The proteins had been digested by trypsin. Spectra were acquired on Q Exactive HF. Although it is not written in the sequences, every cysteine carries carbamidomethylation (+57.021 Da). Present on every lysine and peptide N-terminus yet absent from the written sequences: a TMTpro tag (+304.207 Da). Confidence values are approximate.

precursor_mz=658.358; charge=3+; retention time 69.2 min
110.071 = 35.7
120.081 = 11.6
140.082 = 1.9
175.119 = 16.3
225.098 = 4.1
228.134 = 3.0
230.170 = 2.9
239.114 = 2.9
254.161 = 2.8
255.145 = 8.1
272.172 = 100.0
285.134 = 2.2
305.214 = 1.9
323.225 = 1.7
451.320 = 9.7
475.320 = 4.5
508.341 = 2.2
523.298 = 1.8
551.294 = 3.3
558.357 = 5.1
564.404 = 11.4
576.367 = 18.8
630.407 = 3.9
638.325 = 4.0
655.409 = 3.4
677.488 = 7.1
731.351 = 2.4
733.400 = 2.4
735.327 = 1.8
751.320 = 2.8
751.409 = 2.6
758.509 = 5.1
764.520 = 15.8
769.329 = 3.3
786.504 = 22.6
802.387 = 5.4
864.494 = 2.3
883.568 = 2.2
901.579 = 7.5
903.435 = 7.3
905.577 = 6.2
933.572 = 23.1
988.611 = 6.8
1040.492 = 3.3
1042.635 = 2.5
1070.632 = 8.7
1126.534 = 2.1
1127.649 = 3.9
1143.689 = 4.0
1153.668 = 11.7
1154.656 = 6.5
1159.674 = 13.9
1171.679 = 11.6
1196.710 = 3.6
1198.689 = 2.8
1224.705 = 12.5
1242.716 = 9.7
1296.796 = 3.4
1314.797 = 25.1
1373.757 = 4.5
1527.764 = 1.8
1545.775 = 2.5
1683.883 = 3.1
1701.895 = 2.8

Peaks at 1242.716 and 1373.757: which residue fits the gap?
For a gap of 131.041, the match is methionine (M), with residue mass 131.040.

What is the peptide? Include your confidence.
GLTPLFHTAMVGGDPR (secure)

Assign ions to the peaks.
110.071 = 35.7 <immonium H>
120.081 = 11.6 <immonium F>
140.082 = 1.9 <?>
175.119 = 16.3 <y1>
225.098 = 4.1 <?>
228.134 = 3.0 <?>
230.170 = 2.9 <?>
239.114 = 2.9 <int. HT>
254.161 = 2.8 <y2-H2O>
255.145 = 8.1 <y2-NH3>
272.172 = 100.0 <y2>
285.134 = 2.2 <int. FH>
305.214 = 1.9 <whole tag>
323.225 = 1.7 <?>
451.320 = 9.7 <?>
475.320 = 4.5 <b2>
508.341 = 2.2 <?>
523.298 = 1.8 <?>
551.294 = 3.3 <?>
558.357 = 5.1 <b3-H2O>
564.404 = 11.4 <?>
576.367 = 18.8 <b3>
630.407 = 3.9 <?>
638.325 = 4.0 <?>
655.409 = 3.4 <b4-H2O>
677.488 = 7.1 <?>
731.351 = 2.4 <y7>
733.400 = 2.4 <?>
735.327 = 1.8 <?>
751.320 = 2.8 <?>
751.409 = 2.6 <?>
758.509 = 5.1 <a5>
764.520 = 15.8 <?>
769.329 = 3.3 <?>
786.504 = 22.6 <b5>
802.387 = 5.4 <y8>
864.494 = 2.3 <?>
883.568 = 2.2 <?>
901.579 = 7.5 <?>
903.435 = 7.3 <y9>
905.577 = 6.2 <a6>
933.572 = 23.1 <b6>
988.611 = 6.8 <?>
1040.492 = 3.3 <y10>
1042.635 = 2.5 <a7>
1070.632 = 8.7 <b7>
1126.534 = 2.1 <?>
1127.649 = 3.9 <?>
1143.689 = 4.0 <a8>
1153.668 = 11.7 <b8-H2O>
1154.656 = 6.5 <?>
1159.674 = 13.9 <?>
1171.679 = 11.6 <b8>
1196.710 = 3.6 <?>
1198.689 = 2.8 <?>
1224.705 = 12.5 <b9-H2O>
1242.716 = 9.7 <b9>
1296.796 = 3.4 <?>
1314.797 = 25.1 <?>
1373.757 = 4.5 <b10>
1527.764 = 1.8 <?>
1545.775 = 2.5 <?>
1683.883 = 3.1 <b14-H2O>
1701.895 = 2.8 <b14>

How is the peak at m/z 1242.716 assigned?
Peak at m/z 1242.716, assigned b9: the first 9 residues (GLTPLFHTA), charge 1+.